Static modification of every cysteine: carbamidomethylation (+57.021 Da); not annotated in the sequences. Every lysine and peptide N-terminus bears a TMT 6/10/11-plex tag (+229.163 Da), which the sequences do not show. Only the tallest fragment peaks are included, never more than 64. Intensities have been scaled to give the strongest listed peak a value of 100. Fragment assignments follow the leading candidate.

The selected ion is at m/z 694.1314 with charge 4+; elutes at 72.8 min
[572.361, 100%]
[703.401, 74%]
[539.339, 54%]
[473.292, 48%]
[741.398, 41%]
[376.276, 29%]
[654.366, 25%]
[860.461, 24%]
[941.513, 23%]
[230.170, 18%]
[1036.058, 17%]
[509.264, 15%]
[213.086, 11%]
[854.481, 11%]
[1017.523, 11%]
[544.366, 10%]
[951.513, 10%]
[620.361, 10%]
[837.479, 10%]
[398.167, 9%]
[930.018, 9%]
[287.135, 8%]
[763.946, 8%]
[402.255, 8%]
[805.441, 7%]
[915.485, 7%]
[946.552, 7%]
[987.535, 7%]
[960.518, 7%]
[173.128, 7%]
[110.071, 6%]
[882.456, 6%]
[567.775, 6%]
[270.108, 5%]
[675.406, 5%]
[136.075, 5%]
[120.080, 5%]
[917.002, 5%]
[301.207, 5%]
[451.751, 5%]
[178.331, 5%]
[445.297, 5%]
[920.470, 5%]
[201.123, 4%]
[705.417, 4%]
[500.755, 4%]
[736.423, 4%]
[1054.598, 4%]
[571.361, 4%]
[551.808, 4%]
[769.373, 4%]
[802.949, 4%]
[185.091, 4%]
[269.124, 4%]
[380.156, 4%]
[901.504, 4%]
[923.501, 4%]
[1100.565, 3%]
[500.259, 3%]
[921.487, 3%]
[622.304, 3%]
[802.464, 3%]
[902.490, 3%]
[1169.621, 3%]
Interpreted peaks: 376.276 (y1 +K), 539.339 (y2 +Y), 654.366 (y3 +D), 741.398 (y4 +S), 854.481 (y5 +L), 941.513 (y6 +S), 1054.598 (y7 +I), 1169.621 (y8 +D), 763.946 (y9^2 +K), 837.479 (y10^2 +F), 901.504 (y11^2 +Q), 930.018 (y12^2 +G), 987.535 (y13^2 +D), 1036.058 (y14^2 +P), 301.207 (b1 +A), 402.255 (b2 +T), 473.292 (b3 +A), 572.361 (b4 +V), 703.401 (b5 +M), 915.485 (b7 +PD), 1100.565 (b9 +GQ), 802.949 (b11^2 +FK), 860.461 (b12^2 +D), 917.002 (b13^2 +I), 960.518 (b14^2 +S), 923.501 (y6-H2O), 951.513 (b14-H2O^2), 445.297 (a3), 544.366 (a4), 675.406 (a5), 173.128 (int(IS-CO)), 185.091 (int(PD-CO)), 201.123 (int(IS)), 213.086 (int(PD)), 270.108 (int(PDG)), 398.167 (int(PDGQ)), 620.361 (int(FKD)), 902.490 (int(PDGQFK)), 120.080 (Imm-F), 136.075 (Imm-Y), 230.170 (cleaved tag)
Potential peptides:
1. ATAVMPDGQFKDISLSDYK - 99%
Calculated mass: 2772.4977 Da | Mass error: -0.4 ppm | Backbone bonds with an ion: 18 of 18 | Taxon: Homo sapiens | Neutral mass: 2772.496 Da | Residues whose order the peaks leave open: none

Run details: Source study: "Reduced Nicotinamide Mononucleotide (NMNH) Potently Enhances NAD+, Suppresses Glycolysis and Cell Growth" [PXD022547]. This sample is of Homo sapiens origin. Digestion: trypsin. Instrument and fragmentation method: Orbitrap Fusion Lumos, HCD.